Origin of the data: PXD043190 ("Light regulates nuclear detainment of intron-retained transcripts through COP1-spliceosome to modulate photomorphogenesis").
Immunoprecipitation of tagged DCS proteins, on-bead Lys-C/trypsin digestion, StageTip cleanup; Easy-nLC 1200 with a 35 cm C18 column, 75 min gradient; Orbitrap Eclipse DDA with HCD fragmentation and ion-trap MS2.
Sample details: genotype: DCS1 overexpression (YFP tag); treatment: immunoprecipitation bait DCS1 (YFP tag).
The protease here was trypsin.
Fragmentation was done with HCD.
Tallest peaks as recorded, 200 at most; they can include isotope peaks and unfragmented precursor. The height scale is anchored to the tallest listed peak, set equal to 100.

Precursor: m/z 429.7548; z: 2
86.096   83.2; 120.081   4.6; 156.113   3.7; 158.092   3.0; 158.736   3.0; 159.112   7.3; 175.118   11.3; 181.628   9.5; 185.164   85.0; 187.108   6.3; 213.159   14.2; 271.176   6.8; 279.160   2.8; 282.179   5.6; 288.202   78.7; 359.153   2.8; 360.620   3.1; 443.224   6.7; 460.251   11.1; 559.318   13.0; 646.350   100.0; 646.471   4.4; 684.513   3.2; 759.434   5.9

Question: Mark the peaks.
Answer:
ion	m/z
y1 +R	175.118
y2 +L	288.202
y4 +GD	460.251
y5 +V	559.318
y6 +S	646.350
y7 +I	759.434
b2 +VI	213.159
y1-NH3	158.092
y2-NH3	271.176
y4-NH3	443.224
b3-H2O	282.179
a2	185.164
int. SV-CO	159.112
int. SV	187.108
int. SVGD	359.153
immonium L/I	86.096

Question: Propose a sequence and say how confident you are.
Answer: VISVGDLR, probability 99%

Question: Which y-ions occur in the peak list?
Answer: y1, y2, y4, y5, y6 and y7.